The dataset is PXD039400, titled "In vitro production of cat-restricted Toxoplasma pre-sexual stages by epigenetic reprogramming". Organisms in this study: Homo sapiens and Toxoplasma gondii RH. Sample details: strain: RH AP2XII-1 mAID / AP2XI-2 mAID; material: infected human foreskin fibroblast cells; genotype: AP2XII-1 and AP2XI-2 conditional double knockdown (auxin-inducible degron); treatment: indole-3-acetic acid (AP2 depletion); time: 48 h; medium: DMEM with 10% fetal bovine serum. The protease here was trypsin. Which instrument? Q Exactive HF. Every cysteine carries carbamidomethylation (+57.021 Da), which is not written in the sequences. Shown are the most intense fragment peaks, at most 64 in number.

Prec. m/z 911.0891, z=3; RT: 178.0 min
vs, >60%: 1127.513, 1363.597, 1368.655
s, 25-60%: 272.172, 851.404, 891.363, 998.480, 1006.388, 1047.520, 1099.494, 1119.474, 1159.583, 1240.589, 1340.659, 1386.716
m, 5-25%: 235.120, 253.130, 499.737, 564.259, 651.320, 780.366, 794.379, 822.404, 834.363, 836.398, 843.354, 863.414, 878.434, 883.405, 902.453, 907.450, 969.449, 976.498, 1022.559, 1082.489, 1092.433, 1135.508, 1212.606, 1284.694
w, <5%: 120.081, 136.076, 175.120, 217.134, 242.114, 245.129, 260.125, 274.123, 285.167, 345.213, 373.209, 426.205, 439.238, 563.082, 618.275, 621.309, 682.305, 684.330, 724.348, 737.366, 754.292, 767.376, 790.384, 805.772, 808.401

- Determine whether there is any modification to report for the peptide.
  Affirmative: deamidation on N16.

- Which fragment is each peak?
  {"175.120": "y1", "272.172": "y2", "274.123": "y4++", "618.275": "y5", "891.363": "y8", "1006.388": "y9", "1119.474": "y10", "1363.597": "y12", "682.305": "y12++", "285.167": "b2", "439.238": "b4", "651.320": "b6", "780.366": "b7", "851.404": "b8", "426.205": "b8++", "998.480": "b9", "499.737": "b9++", "1127.513": "b10", "564.259": "b10++", "1240.589": "b11", "1368.655": "b12", "834.363": "b8-NH3", "724.348": "b13-H2O++", "1212.606": "a11", "1340.659": "a12", "217.134": "PF-CO internal", "245.129": "PF internal", "120.081": "imm. F"}

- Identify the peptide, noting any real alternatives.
  RQPGPDEAFELQPFLN[+0.9840]GSEACDPR, probability 99%

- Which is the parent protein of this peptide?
  RNA binding protein, putative (BN1205_041250, B9QR13, Toxoplasma gondii), residues 537 to 560.

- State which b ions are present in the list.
  b2, b4, b6, b7, b8, b9, b10, b11 and b12.

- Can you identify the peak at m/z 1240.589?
  m/z 1240.589 is b11: the first 11 residues (RQPGPDEAFEL), charge 1+.